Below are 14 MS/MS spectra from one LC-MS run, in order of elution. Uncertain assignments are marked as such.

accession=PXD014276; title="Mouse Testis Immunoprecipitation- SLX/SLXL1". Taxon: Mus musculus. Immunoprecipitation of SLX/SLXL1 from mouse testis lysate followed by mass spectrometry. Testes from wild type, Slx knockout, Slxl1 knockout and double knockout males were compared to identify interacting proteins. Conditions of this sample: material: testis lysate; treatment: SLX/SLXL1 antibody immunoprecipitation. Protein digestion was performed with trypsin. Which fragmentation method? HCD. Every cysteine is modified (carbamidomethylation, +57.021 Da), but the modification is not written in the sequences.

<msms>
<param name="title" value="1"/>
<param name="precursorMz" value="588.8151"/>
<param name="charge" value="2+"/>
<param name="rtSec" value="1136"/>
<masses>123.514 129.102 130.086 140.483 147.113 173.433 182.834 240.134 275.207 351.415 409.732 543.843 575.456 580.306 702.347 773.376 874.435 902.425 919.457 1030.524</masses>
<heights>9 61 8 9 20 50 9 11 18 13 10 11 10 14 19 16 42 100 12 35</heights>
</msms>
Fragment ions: 147.113 [y(1) +K], 275.207 [y(2) +K], 702.347 [b(6)], 773.376 [b(7) +A], 902.425 [b(8) +E], 1030.524 [b(9) +K], 129.102 [y(1)-H2O], 130.086 [y(1)-NH3], 580.306 [prec-NH3++]
Peptide call: RLESSEAEKK
Confidence: highly likely
Alternative assignments: nothing close
PTMs: none
Matched intensity: 61%
Protein match: Ankycorbin (Rai14, Q9EP71)
Position in protein: 445-454

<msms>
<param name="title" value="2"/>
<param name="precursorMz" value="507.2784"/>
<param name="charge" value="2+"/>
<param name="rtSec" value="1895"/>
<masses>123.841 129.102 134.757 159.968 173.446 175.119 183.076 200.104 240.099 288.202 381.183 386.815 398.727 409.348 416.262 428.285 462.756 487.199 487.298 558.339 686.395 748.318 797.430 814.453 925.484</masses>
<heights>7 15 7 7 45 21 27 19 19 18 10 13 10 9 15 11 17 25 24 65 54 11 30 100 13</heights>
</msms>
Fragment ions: 175.119 [y(1) +R], 288.202 [y(2) +I], 416.262 [y(3) +Q], 487.298 [y(4) +A], 558.339 [y(5) +A], 686.395 [y(6) +Q], 814.453 [y(7) +Q], 200.104 [b(2) +AQ], 797.430 [y(7)-NH3], 925.484 [y(8)-NH3], 183.076 [b(2)-NH3]
Peptide call: AQQQAAQIR
Confidence: almost certain
Alternative assignments: nothing close
PTMs: none
Matched intensity: 65%
Protein match: Leucine-rich repeat and coiled-coil domain-containing protein 1 (Lrrcc1, Q69ZB0)
Position in protein: 530-538

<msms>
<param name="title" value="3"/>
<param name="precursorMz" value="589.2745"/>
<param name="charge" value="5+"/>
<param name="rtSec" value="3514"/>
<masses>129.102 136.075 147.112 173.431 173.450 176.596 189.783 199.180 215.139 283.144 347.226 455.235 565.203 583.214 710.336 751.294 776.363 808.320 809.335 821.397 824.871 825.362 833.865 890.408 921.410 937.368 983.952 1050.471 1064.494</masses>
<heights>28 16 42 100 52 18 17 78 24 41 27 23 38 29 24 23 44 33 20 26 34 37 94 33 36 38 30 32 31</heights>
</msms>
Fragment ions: 147.112 [y(1) +K], 347.226 [y(3) +TV], 821.397 [y(7)], 1064.494 [y(9) +DK], 776.363 [y(13)++], 833.865 [y(14)++ +D], 890.408 [y(15)++ +I], 129.102 [y(1)-H2O], 710.336 [y(12)-NH3++], 824.871 [y(14)-H2O++], 825.362 [y(14)-NH3++], 199.180 [a(2)]
Peptide call: ILEGDHGSPAGEIDDEDKDKDETETVK
Confidence: highly likely
Alternative assignments: nothing close
PTMs: none
Matched intensity: 47%
Protein match: Pericentriolar material 1 protein (Pcm1, Q9R0L6)
Position in protein: 1722-1748

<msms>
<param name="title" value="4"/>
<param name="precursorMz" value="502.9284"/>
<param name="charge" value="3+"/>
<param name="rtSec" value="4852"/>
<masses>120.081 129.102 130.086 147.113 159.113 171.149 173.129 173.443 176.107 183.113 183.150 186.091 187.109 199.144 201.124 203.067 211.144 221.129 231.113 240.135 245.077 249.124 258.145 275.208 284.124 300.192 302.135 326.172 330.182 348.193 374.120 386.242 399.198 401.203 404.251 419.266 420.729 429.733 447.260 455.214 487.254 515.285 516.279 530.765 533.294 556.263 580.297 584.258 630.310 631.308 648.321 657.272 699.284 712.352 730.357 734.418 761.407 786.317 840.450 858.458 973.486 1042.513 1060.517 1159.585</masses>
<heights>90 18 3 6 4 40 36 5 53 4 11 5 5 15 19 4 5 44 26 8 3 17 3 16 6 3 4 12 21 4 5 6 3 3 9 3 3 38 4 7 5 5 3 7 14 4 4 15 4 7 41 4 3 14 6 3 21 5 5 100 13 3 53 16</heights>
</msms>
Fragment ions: 147.113 [y(1) +K], 275.208 [y(2) +K], 404.251 [y(3) +E], 533.294 [y(4) +E], 648.321 [y(5) +D], 761.407 [y(6) +L], 858.458 [y(7) +P], 429.733 [y(7)++], 973.486 [y(8) +D], 1060.517 [y(9) +S], 530.765 [y(9)++], 1159.585 [y(10) +V], 580.297 [y(10)++], 249.124 [b(2) +FT], 348.193 [b(3) +V], 447.260 [b(4) +V], 129.102 [y(1)-H2O], 130.086 [y(1)-NH3], 386.242 [y(3)-H2O], 515.285 [y(4)-H2O], 258.145 [y(4)-H2O++], 630.310 [y(5)-H2O], 840.450 [y(7)-H2O], 420.729 [y(7)-H2O++], 1042.513 [y(9)-H2O], 231.113 [b(2)-H2O], 330.182 [b(3)-H2O], 516.279 [b(5)-H2O], 631.308 [b(6)-H2O], 221.129 [a(2)], 419.266 [a(4)], 159.113 [internal VS-CO], 171.149 [internal VV-CO], 173.129 [internal TV-CO], 183.113 [internal TV-H2O], 183.150 [internal PL-CO], 187.109 [internal VS], 199.144 [internal VV], 201.124 [internal TV], 203.067 [internal SD], 211.144 [internal PL], 245.077 [internal DE], 284.124 [internal VSD-H2O], 300.192 [internal TVV], 302.135 [internal VSD], 326.172 [internal DPL], 374.120 [internal DEE], 401.203 [internal VVSD], 455.214 [internal PLDE], 584.258 [internal PLDEE], 712.352 [internal PLDEEK], 120.081 [imm. F]
Peptide call: FTVVSDPLDEEKK
Confidence: almost certain
Alternative assignments: nothing close
PTMs: none
Matched intensity: 89%
Protein match: X-linked retinitis pigmentosa GTPase regulator-interacting protein 1 (Rpgrip1, Q9EPQ2)
Position in protein: 1254-1266

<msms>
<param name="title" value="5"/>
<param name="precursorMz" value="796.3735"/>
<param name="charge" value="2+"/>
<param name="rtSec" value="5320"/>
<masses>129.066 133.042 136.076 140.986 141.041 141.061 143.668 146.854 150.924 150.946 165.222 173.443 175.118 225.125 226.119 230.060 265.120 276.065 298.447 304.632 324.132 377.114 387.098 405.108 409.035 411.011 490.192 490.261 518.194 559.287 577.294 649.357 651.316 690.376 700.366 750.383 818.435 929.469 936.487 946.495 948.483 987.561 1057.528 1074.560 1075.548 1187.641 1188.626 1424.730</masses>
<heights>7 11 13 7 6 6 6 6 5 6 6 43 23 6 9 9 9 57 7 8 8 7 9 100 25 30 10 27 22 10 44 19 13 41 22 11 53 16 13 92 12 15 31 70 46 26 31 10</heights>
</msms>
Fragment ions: 175.118 [y(1) +R], 490.261 [y(4) +SVE], 577.294 [y(5) +S], 690.376 [y(6) +L], 818.435 [y(7) +Q], 946.495 [y(8) +Q], 1074.560 [y(9) +Q], 1187.641 [y(10) +L], 276.065 [b(2) +CD], 405.108 [b(3) +E], 518.194 [b(4) +L], 559.287 [y(5)-H2O], 929.469 [y(8)-NH3], 1057.528 [y(9)-NH3], 387.098 [b(3)-H2O], 133.042 [a(1)], 377.114 [a(3)]
Peptide call: CDELQQQLSSVER
Confidence: almost certain
Alternative assignments: nothing close
PTMs: only the fixed ones
Matched intensity: 60%
Protein match: Testis-expressed protein 9 (Tex9, Q9D845)
Position in protein: 260-272

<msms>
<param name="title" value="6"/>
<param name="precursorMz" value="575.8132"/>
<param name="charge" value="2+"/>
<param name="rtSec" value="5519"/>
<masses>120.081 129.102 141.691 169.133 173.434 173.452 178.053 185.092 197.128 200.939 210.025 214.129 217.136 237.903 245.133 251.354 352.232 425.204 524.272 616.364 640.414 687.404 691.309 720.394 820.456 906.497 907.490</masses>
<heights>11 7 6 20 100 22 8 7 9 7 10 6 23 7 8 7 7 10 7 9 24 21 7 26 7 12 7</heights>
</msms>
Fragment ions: 425.204 [y(3) +YDK], 524.272 [y(4) +V], 720.394 [y(6) +PV], 906.497 [y(8) +SV], 245.133 [b(2) +IM], 129.102 [y(1)-H2O], 217.136 [a(2)]
Peptide call: IMSVPVVYDK
Confidence: highly likely
Alternative assignments: nothing close
PTMs: none
Matched intensity: 24%

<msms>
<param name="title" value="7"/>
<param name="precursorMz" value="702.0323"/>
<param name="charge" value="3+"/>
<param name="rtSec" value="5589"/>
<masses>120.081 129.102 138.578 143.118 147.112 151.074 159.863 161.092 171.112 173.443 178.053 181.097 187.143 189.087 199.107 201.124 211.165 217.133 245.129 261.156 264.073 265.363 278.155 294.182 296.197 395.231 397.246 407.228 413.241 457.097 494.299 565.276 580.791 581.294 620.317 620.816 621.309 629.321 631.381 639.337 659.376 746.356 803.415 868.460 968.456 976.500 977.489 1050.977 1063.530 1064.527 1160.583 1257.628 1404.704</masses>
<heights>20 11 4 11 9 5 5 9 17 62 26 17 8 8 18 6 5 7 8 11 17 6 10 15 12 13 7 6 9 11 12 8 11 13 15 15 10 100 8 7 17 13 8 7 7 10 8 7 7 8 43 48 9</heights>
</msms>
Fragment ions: 147.112 [y(1) +K], 261.156 [y(2) +N], 631.381 [y(5) +LKE], 976.500 [y(8) +SEE], 1063.530 [y(9) +S], 1160.583 [y(10) +P], 580.791 [y(10)++], 1257.628 [y(11) +P], 629.321 [y(11)++], 1404.704 [y(12) +F], 639.337 [y(17)+++], 189.087 [b(2) +ST], 129.102 [y(1)-H2O], 620.317 [y(11)-H2O++], 161.092 [a(2)], 171.112 [internal TP-CO], 181.097 [internal TP-H2O], 199.107 [internal TP], 201.124 [internal TV], 217.133 [internal FP-CO], 245.129 [internal FP], 413.241 [internal TPTL], 659.376 [internal PTLTVF], 120.081 [imm. F], 581.294 [y(10)++ iso1], 620.816 [y(11)-H2O++ iso1], 1064.527 [y(9) iso1]
Peptide call: STPTLTVFPPSSEELKENK
Confidence: almost certain
Alternative assignments: nothing close
PTMs: none
Matched intensity: 60%
Protein match: Ig lambda-2 chain C region (Iglc2, P01844)
Position in protein: 4-22

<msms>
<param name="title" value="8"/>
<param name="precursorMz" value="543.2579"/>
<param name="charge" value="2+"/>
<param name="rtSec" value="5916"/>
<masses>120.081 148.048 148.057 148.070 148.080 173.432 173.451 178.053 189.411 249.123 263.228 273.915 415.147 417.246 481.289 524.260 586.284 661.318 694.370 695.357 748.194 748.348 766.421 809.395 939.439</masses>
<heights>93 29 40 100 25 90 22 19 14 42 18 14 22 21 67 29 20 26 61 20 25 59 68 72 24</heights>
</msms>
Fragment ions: 524.260 [y(3) +WYR], 694.370 [y(5) +GI], 809.395 [y(6) +D], 249.123 [a(2)], 120.081 [imm. F]
Peptide call: FEDGIWYR
Confidence: highly likely
Alternative assignments: nothing close
PTMs: none
Matched intensity: 29%
Protein match: RING finger protein 17 (Rnf17, Q99MV7)
Position in protein: 762-769
Likely also present: RLPNIGDLSEDEIR [z=3] - 417.246 [y(3)], 481.289 [b(4)], 661.318 [y(5)], 748.348 [y(6)], 766.421 [b(7)]

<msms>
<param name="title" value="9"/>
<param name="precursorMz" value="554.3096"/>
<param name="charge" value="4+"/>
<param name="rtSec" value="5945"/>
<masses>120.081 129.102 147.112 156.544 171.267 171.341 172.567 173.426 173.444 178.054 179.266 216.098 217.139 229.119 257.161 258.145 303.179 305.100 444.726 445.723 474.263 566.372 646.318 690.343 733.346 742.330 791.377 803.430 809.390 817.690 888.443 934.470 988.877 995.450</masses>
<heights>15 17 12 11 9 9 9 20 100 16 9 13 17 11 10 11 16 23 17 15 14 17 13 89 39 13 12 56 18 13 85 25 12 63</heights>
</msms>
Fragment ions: 147.112 [y(1) +K], 791.377 [y(7)], 888.443 [y(8) +P], 444.726 [y(8)++], 566.372 [b(5)], 129.102 [y(1)-H2O], 120.081 [imm. F]
Peptide call: NIKPLLTAFSQLPGSENEKK
Confidence: about even
Alternative assignments: nothing close

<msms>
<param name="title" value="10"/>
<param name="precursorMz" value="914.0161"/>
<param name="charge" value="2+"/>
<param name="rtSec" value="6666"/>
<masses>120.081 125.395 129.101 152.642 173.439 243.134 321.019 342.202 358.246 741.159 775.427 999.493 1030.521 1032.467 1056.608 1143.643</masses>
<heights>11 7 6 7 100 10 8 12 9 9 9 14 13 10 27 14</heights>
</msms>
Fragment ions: 775.427 [y(8)], 1056.608 [y(11) +PAI], 1143.643 [y(12) +S], 243.134 [b(2) +EI], 342.202 [b(3) +V], 129.101 [y(1)-H2O]
Peptide call: EIVLTQSPAITAASLGQK
Confidence: highly likely
Alternative assignments: nothing close
PTMs: none
Matched intensity: 30%

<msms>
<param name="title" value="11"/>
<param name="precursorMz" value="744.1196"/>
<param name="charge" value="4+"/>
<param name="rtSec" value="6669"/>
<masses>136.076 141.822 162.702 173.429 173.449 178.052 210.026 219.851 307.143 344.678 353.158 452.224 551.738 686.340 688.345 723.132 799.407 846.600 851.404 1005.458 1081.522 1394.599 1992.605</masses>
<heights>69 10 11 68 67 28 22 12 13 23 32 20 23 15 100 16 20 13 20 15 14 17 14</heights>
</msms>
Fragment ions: 307.143 [y(2) +CK], 688.345 [y(6)], 344.678 [y(6)++], 851.404 [y(7) +Y], 353.158 [b(3) +SQH], 452.224 [b(4) +V], 799.407 [b(7) +AYL], 686.340 [b(12)-NH3++], 136.076 [imm. Y]
Peptide call: SQHVAYLLAFEEHPASTGALYPGNLCK
Confidence: about even
Alternative assignments: nothing close

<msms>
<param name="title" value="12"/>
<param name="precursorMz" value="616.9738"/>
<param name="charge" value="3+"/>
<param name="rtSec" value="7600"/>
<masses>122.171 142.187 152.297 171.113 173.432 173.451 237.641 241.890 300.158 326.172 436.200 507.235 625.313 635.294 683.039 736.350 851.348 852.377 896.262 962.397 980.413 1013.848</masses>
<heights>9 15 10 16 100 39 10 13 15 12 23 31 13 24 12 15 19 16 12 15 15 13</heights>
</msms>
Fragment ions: 436.200 [y(3) +TCR], 507.235 [y(4) +A], 635.294 [y(5) +Q], 736.350 [y(6) +T], 980.413 [y(8) +ED], 171.113 [b(2) +VA], 300.158 [b(3) +E], 962.397 [y(8)-H2O]
Peptide call: VAELETLLEDTQATCR
Confidence: highly likely
Alternative assignments: nothing close
PTMs: only the fixed ones
Matched intensity: 35%
Protein match: Centrosomal protein of 85 kDa (Cep85, Q8BMK0)
Position in protein: 512-527

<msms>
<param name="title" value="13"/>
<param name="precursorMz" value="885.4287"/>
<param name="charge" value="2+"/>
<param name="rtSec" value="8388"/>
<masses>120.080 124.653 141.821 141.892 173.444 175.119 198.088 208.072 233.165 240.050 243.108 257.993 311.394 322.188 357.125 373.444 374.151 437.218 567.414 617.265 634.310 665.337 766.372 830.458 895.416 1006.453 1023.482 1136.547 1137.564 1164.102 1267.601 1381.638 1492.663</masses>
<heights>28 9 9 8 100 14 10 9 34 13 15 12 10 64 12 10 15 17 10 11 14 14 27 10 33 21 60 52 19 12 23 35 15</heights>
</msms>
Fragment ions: 175.119 [y(1) +R], 322.188 [y(2) +F], 437.218 [y(3) +D], 665.337 [y(5) +LD], 766.372 [y(6) +T], 895.416 [y(7) +E], 1023.482 [y(8) +Q], 1136.547 [y(9) +I], 1267.601 [y(10) +M], 1381.638 [y(11) +N], 634.310 [b(5)], 1006.453 [y(8)-NH3], 1492.663 [y(12)-NH3], 617.265 [b(5)-NH3], 233.165 [a(2)], 243.108 [internal QN], 374.151 [internal QNM], 120.080 [imm. F]
Peptide call: FIQNMIQETLDDFR
Confidence: almost certain
Alternative assignments: nothing close
PTMs: none
Matched intensity: 66%
Protein match: Protein NEDD1 (Nedd1, P33215)
Position in protein: 591-604

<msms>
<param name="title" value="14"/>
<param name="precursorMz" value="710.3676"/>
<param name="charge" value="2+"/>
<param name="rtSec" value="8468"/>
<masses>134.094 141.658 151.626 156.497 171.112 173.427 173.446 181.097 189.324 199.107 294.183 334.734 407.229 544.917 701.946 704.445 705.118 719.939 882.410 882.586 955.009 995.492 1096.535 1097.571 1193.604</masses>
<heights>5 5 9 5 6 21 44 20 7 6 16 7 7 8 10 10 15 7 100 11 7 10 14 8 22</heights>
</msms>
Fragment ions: 882.410 [y(7)], 995.492 [y(8) +L], 1096.535 [y(9) +T], 1193.604 [y(10) +P], 407.229 [b(4)-H2O], 171.112 [internal PT-CO], 181.097 [internal PT-H2O], 199.107 [internal PT]
Peptide call: [+42.0106]-ALPTLPSYWSSR
Confidence: highly likely
Alternative assignments: nothing close
PTMs: acetylation on the N-terminus
Matched intensity: 49%
Protein match: Trichoplein keratin filament-binding protein (Tchp, Q3TVW5)
Position in protein: 2-13